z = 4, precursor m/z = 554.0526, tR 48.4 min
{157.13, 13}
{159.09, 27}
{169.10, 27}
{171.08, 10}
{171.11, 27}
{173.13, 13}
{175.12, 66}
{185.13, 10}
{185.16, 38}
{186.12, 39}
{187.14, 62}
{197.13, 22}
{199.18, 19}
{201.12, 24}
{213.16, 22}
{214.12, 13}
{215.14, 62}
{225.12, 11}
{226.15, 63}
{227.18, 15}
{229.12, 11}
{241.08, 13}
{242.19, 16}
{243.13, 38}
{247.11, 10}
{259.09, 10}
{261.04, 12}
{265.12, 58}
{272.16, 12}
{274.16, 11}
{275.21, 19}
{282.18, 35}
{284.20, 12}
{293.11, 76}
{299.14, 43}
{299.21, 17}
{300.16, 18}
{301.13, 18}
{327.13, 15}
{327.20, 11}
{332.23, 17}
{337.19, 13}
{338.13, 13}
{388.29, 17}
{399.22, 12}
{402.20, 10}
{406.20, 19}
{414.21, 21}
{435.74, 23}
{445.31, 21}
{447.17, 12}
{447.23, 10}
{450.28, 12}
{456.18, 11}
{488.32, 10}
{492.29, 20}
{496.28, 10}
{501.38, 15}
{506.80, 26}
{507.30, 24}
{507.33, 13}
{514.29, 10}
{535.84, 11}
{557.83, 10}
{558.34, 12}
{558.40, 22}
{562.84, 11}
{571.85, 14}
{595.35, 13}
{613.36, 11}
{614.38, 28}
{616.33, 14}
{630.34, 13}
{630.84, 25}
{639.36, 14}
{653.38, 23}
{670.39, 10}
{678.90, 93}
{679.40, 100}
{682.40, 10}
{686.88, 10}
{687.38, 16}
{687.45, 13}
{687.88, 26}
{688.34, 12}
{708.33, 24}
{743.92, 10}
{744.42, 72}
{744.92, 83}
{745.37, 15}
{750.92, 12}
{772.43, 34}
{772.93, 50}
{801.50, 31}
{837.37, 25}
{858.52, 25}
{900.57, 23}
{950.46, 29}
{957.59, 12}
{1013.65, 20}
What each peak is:
y2 +KK: 275.21
y3 +L: 388.29
y4 +L: 501.38
y5 +W: 687.45
y6 +N: 801.50
y7 +V: 900.57
y8 +L: 1013.65
y8 2+: 507.33
y9 2+ +E: 571.85
y10 2+ +Y: 653.38
b2 +IK(cam): 299.21
b5 +STE: 616.33
b6 +E: 745.37
y9-H2O 2+: 562.84
b2-NH3: 282.18
b5-NH3 2+: 300.16
imm W: 159.09
Top hit: IK(cam)STEEYYELVNWLLKK
Confidence: 40%
Next best: (cam)-IKSTEEYYELVNWLLKK, probability 40%
Measured neutral mass: 2212.181 Da

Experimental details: Sampled organism(s): Aliivibrio salmonicida LFI1238. Sample conditions: strain: LFI1238; medium: minimal medium with 1% beta-chitin as sole carbon source; time: mid-exponential phase. The digest was prepared with trypsin. Fragmentation: HCD; instrument: Q Exactive.